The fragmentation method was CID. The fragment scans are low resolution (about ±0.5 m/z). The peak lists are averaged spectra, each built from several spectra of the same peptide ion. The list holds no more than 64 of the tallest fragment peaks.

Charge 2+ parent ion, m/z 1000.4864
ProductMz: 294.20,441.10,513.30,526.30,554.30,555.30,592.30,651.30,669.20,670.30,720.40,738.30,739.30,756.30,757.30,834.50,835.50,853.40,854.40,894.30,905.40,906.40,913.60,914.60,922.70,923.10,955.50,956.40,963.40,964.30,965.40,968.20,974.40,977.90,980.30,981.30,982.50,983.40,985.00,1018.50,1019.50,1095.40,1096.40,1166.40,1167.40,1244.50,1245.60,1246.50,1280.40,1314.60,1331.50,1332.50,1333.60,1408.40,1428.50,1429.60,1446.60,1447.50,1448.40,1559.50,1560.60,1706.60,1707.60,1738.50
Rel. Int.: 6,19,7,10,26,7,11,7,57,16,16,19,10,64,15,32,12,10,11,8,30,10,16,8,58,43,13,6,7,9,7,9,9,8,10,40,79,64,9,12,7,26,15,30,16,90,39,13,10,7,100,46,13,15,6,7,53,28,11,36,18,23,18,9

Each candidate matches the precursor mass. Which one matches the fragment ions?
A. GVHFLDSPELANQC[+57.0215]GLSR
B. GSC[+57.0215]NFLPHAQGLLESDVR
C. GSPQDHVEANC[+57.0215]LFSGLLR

The answer is A. Match counts for b and y ions: 25 for A, 1 for B and 2 for C.

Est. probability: 99%
What each peak is:
294.20,b3
441.10,b4
526.30,a5
554.30,b5
555.30,b5 isotope
592.30,y5
651.30,b6-18
669.20,b6
670.30,b6 isotope
720.40,y6
738.30,b7-18
739.30,b7-18 isotope
756.30,b7
757.30,b7 isotope
834.50,y7
835.50,y7 isotope
853.40,b8
905.40,y8
906.40,y8 isotope
913.60,b17(2+) or y16-18(2+)
922.70,y16(2+)
964.30,b9-18
965.40,b9-18 isotope
982.50,b9
1018.50,y9
1019.50,y9 isotope
1095.40,b10
1096.40,b10 isotope
1166.40,b11
1167.40,b11 isotope
1244.50,y11
1245.60,y11 isotope
1280.40,b12
1314.60,y12-17
1331.50,y12
1332.50,y12 isotope
1408.40,b13
1428.50,y13-18
1429.60,y13-17
1446.60,y13
1447.50,y13 isotope
1559.50,y14
1560.60,y14 isotope
1706.60,y15
1707.60,y15 isotope
1738.50,b16